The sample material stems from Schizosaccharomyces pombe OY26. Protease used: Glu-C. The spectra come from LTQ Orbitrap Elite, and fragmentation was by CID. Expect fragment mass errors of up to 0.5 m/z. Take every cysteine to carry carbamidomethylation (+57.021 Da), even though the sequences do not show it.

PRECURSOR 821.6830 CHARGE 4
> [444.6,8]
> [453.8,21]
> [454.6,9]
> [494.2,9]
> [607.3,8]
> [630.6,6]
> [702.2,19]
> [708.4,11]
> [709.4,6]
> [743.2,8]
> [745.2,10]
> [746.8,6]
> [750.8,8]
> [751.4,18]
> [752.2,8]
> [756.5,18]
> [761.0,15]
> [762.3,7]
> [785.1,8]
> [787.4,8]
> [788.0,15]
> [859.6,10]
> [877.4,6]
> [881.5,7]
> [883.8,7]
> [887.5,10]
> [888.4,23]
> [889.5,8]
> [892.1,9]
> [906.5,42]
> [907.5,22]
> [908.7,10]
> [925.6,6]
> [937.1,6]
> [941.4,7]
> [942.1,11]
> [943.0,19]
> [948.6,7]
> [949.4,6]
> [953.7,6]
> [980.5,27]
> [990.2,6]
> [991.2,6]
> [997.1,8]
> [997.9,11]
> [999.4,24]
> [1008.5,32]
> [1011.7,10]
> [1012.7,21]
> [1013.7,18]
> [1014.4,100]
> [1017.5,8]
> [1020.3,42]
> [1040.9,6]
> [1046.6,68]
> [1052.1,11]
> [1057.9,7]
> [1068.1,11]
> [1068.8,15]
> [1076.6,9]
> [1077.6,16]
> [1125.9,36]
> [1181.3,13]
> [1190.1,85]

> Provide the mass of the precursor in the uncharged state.
3282.703 Da, found by subtracting 1.00728 from the m/z and multiplying the difference by 4.

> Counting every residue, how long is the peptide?
Residue count: 29.

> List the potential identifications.
ILTLTDQFNKLDVDGKGYLDQPTTIKAFE
Chance of being right: 0.99

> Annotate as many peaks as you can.
y8 2+ at 453.8, y4 at 494.2, y5 at 607.3, y6 at 708.4, y6 M+1 at 709.4, b13 2+ at 751.4, b23 3+ at 859.6, y8-H2O at 888.4, y8-H2O M+1 at 889.5, y16 2+ at 892.1, y8 at 906.5, y8 M+1 at 907.5, y17 2+ at 941.4, y25 3+ at 948.6, y18-H2O 2+ at 990.2, y18 2+ at 999.4, b18 2+ at 1011.7, y9-NH3 at 1017.5, y27 3+ at 1020.3, b19 2+ at 1068.1, b20 2+ at 1125.9, b21 2+ at 1190.1

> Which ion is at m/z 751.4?
You are looking at b13 2+ at m/z 751.4, which corresponds to the first 13 residues (ILTLTDQFNKLDV), charge 2+.